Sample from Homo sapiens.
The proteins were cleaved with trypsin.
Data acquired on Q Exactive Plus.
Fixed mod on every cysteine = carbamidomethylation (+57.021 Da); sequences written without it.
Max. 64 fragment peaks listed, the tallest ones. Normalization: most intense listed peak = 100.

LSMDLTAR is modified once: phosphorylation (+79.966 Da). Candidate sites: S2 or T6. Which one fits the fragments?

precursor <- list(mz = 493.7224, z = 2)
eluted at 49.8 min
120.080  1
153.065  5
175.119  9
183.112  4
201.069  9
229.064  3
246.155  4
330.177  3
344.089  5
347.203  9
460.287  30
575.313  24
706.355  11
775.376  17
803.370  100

Placement on S2 fits y4 at 460.287, y5 at 575.313 and y6 at 706.355; placement on T6 does not. The peptide is LS[Phospho]MDLTAR; the site is S2.

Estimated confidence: 99%
Labelled peaks: 175.12 y1; 246.16 y2; 347.20 y3; 460.29 y4; 575.31 y5; 706.36 y6; 330.18 y3-NH3; 775.38 y7-H3PO4; 183.11 b2-H3PO4